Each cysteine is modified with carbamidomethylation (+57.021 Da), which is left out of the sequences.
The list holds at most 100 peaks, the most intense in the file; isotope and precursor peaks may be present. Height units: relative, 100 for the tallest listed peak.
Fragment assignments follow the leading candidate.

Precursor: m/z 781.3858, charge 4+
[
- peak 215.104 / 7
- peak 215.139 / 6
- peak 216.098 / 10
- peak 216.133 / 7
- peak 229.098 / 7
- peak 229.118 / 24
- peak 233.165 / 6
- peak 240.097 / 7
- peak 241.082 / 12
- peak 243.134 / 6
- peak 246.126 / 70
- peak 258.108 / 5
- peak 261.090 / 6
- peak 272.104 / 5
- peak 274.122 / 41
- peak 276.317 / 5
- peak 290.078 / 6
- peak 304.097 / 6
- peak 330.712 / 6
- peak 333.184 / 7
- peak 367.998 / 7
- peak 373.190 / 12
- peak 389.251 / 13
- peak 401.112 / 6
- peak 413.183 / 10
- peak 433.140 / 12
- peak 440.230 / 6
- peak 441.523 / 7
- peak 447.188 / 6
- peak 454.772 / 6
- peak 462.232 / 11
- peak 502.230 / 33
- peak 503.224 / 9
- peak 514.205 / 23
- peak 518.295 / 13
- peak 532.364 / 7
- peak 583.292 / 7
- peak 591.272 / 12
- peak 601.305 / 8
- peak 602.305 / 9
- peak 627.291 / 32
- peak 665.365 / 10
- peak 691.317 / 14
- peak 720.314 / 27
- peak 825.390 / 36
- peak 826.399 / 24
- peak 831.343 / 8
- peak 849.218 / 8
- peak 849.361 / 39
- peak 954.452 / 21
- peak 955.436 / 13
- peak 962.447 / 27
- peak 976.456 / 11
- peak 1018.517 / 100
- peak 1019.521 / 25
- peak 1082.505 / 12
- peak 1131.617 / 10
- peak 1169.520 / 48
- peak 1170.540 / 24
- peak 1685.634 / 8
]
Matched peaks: y3 = 389.25, y4 = 518.30, y5 = 665.37, y5^2 = 333.18, y6 = 825.39, y7 = 954.45, y8 = 1082.51, y9 = 1169.52, b2 = 274.12, b3 = 373.19, b4 = 502.23, b5 = 601.31, b5-H2O = 583.29, a2 = 246.13, int(PSPM) = 413.18, y6 M+1 = 826.40
Assignment: CIVEVISDTLSKPSPMPVSQECFETLR, high
Modifications: only the fixed ones | Calculated mass: 3121.5134 Da | Intensity explained: 38% | Cleavages seen: 11 of 26 | Species: Homo sapiens | Residues whose order the peaks leave open: C1-I2, I6-V18, T25-R27

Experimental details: The sample was obtained from Homo sapiens. Conditions of this sample: material: colon mucosa biopsy (sigmoid); clinical group: healthy control; method: nanoLC C18, Q Exactive Plus, positive DDA, label-free. The sample was digested using trypsin. The technique used to fragment the peptides was HCD.